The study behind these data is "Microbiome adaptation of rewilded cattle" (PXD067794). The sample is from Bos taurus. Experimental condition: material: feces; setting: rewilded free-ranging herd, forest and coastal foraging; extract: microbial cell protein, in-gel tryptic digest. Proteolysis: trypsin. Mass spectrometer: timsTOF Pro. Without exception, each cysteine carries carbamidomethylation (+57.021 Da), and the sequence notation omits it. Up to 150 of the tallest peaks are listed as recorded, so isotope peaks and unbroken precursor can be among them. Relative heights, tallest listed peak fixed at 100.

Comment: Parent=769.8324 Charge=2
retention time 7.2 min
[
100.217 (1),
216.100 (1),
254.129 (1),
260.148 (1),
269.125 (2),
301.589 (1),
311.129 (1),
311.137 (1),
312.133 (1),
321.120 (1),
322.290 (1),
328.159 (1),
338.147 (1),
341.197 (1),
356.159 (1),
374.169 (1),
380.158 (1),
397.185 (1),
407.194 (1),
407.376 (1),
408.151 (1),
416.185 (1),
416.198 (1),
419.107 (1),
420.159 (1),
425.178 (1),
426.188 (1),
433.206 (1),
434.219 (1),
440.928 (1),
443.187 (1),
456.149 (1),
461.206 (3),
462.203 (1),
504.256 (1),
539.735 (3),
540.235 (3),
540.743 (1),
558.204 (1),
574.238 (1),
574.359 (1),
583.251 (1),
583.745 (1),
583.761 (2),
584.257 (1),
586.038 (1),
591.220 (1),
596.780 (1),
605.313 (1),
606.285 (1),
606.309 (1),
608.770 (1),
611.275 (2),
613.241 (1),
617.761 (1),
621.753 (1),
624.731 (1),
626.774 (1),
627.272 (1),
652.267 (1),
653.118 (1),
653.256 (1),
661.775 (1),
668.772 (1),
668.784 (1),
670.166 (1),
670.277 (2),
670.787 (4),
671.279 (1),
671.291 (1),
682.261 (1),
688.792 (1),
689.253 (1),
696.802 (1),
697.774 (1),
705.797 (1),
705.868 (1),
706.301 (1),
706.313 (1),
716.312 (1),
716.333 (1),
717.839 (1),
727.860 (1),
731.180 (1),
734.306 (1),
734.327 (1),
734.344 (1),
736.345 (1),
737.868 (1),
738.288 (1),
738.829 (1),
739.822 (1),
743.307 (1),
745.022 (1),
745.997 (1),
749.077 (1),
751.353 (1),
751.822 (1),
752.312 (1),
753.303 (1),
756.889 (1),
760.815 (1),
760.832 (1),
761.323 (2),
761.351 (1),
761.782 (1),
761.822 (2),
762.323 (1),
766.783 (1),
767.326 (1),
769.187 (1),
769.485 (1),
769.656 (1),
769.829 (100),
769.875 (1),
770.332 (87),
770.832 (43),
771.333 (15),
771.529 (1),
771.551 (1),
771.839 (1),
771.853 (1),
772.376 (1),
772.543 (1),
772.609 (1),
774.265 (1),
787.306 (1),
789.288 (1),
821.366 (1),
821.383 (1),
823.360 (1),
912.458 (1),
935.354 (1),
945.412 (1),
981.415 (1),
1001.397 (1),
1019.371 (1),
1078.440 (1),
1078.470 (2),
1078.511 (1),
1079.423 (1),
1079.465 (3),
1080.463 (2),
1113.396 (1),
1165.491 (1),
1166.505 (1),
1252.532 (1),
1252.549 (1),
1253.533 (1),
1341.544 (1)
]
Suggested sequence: AGASSSPCSETYHGK
Confidence: very strong, 99%
Modifications: only the fixed ones
Formula: C62H95N19O25S
Backbone bonds with an ion: 12 of 14
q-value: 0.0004
Neutral mass: 1537.650 Da
Residues the ladder does not order: H13-K15
Matched peaks:
216.100  int GAS
269.125  b4-H2O
341.197  y3
356.159  b5-H2O
374.169  b5
433.206  a6
443.187  b6-H2O
461.206  b6
504.256  y4
539.735  y9(2+)
540.235  b7-H2O
574.238  y10-H2O(2+)
583.251  y10(2+)
605.313  y5
617.761  y11-H2O(2+)
626.774  y11(2+)
627.272  y11(2+)+i
661.775  y12-NH3(2+)
670.277  y12(2+)
696.802  y13-H2O(2+)
705.797  y13(2+)
706.301  y13(2+)+i
716.333  y6-H2O
734.306  y14(2+)
734.344  y6
760.832  precursor-H2O(2+)
761.323  precursor-NH3(2+)
761.822  precursor-NH3(2+)+i
762.323  precursor-NH3(2+)+2i
769.829  precursor(2+)
770.332  precursor(2+)+i
770.832  precursor(2+)+2i
771.333  precursor(2+)+3i
787.306  b9-H2O
821.383  y7
981.415  y8
1078.470  y9
1165.491  y10
1252.532  y11